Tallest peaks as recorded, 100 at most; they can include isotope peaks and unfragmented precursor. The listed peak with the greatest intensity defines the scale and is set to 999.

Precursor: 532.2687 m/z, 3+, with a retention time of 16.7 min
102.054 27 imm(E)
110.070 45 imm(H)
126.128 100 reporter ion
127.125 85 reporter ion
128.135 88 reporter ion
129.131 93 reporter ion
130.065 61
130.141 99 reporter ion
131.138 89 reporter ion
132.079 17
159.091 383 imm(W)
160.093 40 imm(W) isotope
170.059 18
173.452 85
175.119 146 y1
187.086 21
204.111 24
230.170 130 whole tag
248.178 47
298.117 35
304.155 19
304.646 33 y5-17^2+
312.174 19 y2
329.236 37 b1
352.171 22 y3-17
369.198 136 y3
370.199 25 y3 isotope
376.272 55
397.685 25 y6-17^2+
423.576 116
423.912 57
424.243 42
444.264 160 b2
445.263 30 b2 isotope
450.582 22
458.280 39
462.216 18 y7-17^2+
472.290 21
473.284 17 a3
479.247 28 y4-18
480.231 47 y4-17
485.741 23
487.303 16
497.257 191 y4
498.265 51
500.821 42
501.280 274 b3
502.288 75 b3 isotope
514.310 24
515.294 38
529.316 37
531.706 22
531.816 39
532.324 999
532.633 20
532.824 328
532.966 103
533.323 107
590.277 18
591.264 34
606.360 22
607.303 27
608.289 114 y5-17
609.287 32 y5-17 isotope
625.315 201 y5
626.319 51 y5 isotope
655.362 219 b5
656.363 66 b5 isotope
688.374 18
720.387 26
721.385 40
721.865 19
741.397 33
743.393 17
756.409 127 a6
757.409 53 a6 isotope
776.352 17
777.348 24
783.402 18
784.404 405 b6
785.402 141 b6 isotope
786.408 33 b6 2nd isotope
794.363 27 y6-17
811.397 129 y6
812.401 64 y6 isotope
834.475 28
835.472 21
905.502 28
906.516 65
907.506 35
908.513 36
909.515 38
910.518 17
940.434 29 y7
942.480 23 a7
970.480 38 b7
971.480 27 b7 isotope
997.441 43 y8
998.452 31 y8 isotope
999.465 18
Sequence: [TMT6plex]-VDGPGEWQQGHR (confident)
Modified residues: a TMT 6/10/11-plex tag on the N-terminus
Formula: C66[13C]4H104N21[15N]O21
Precursor error: -0.5 ppm
Explained intensity: 58%
Cleavages seen: 11 of 11
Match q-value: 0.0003

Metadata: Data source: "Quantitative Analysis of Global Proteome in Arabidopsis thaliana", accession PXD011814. In terms of species, the sample is from Arabidopsis thaliana. Sample conditions: material: seedling. The sample was digested using trypsin. Data were collected with HCD fragmentation on Q Exactive.